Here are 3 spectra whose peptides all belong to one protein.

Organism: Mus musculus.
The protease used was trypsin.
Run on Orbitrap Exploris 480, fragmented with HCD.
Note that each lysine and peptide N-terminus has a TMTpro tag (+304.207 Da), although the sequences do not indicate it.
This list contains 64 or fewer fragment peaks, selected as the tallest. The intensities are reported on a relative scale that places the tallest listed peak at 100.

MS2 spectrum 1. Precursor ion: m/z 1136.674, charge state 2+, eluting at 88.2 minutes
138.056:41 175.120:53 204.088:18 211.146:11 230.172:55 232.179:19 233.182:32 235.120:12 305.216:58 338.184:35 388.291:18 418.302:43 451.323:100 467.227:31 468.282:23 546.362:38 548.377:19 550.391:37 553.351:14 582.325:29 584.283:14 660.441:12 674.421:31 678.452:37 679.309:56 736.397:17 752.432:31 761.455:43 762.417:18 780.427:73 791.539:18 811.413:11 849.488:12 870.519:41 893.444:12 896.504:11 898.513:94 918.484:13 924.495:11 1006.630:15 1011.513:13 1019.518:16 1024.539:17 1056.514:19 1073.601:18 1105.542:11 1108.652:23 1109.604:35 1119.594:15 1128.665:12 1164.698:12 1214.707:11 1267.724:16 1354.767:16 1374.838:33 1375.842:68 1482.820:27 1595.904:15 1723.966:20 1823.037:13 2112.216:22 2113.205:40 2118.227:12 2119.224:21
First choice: LQQSHPLSASQIQVK, firm, 99%
Ion assignments:
305.22 → intact tag
418.30 → b1
451.32 → y1
546.36 → b2
550.39 → y2
660.44 → y3-H2O
674.42 → b3
678.45 → y3
761.46 → b4
791.54 → y4
870.52 → a5
898.51 → b5
1006.63 → y6
1108.65 → b7
1164.70 → y8
1374.84 → y10

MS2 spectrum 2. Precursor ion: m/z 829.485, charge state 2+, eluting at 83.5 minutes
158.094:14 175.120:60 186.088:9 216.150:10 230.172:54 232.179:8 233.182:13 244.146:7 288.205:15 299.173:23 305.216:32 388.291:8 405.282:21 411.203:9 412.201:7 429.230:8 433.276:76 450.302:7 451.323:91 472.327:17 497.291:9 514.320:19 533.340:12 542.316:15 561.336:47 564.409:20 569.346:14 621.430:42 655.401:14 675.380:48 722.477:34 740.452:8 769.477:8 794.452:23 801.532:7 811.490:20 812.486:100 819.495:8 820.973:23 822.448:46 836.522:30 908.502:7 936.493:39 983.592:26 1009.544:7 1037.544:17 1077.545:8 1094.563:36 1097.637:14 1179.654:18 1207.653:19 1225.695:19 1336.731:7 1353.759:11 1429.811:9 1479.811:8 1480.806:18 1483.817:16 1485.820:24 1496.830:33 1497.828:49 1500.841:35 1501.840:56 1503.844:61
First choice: QQNFNTGIK, firm, 99%
Ion assignments:
305.22 → intact tag
405.28 → a1
433.28 → b1
451.32 → y1
533.34 → a2
561.34 → b2
564.41 → y2
621.43 → y3
675.38 → b3
722.48 → y4
794.45 → a4
819.50 → y5-NH3
820.97 → prec-NH3++
822.45 → b4
836.52 → y5
908.50 → a5
936.49 → b5
983.59 → y6
1009.54 → a6
1037.54 → b6
1077.55 → b7-NH3
1094.56 → b7
1097.64 → y7
1179.65 → a8
1207.65 → b8
1225.70 → y8

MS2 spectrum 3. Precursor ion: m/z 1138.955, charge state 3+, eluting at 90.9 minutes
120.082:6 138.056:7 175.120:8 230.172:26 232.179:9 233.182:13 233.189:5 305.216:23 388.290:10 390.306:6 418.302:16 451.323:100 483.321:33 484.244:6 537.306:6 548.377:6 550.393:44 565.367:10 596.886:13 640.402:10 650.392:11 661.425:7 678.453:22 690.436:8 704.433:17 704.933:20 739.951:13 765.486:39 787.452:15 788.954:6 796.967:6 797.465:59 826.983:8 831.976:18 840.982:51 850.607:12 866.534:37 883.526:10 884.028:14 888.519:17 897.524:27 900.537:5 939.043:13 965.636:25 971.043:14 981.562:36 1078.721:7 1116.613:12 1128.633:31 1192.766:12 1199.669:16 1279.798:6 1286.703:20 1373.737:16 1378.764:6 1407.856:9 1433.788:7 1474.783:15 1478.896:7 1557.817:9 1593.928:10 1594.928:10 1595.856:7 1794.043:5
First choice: LKDLNSQADSLM[Oxidation]TSSAFDTSQVK, firm, 99%
Ion assignments:
120.08 → imm(F)
305.22 → intact tag
390.31 → a1
418.30 → b1
451.32 → y1
483.32 → b3++
550.39 → y2
596.89 → b5++
640.40 → b6++
661.43 → y3-NH3
678.45 → y3
704.43 → b7++
704.93 → b7++ M+1
739.95 → b8++
765.49 → y4
788.95 → b9-NH3++
797.47 → b9++
831.98 → b10-H2O++
840.98 → b10++
850.61 → b2
866.53 → y5
888.52 → b11-H2O++
897.52 → b11++
965.64 → b3
971.04 → b12++
981.56 → y6
1078.72 → b4
1128.63 → y7
1192.77 → b5
1199.67 → y8
1279.80 → b6
1286.70 → y9
1373.74 → y10
1407.86 → b7
1474.78 → y11
1478.90 → b8
1557.82 → y12-CH4SO
1593.93 → b9
1594.93 → b9 M+1
1794.04 → b11

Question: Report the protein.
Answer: Spectrin alpha chain, non-erythrocytic 1 (Sptan1, P16546).